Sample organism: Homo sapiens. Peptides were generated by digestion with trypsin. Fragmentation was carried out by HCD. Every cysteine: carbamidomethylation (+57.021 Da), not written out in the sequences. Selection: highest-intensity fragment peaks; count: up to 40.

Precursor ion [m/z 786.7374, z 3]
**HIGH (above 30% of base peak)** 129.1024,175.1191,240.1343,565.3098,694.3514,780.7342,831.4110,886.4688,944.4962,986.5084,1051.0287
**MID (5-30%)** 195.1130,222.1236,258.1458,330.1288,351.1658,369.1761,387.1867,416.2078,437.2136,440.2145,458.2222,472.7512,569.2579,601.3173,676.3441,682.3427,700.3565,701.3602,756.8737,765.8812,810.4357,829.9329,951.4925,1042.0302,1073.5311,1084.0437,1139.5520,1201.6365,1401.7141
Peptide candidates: {"EKEAELKEAEKELHEKFDR": "confident"}
Mods: none
Elemental formula: C102H164N28O36
Calculated monoisotopic mass: 2357.1863 Da
Matched intensity: 85%
Cleavages seen: 15 of 18
Protein match: Septin-6 (SEPTIN6, Q14141)
Species: Homo sapiens
Order not shown by the fragments: E1-K2, A9-E10, F17-D18
Annotation: 175.1191 y1, 240.1343 b2-H2O, 258.1458 b2, 330.1288 internal EAE, 369.1761 b3-H2O, 387.1867 b3, 416.2078 y6^2, 437.2136 y3, 440.2145 b4-H2O, 458.2222 b4, 472.7512 y7^2, 565.3098 y4, 569.2579 b5-H2O, 601.3173 y9^2, 676.3441 y5-H2O, 682.3427 b6-H2O, 694.3514 y5, 700.3565 b6, 701.3602 y11^2, 756.8737 y12-H2O^2, 765.8812 y12^2, 780.7342 precursor-H2O^3, 810.4357 b7-H2O, 829.9329 y13^2, 831.4110 y6, 886.4688 y14^2, 944.4962 y7, 986.5084 y16^2, 1042.0302 y17-H2O^2, 1051.0287 y17^2, 1073.5311 y8, 1084.0437 b18-NH3^2, 1139.5520 b10-H2O, 1201.6365 y9, 1401.7141 y11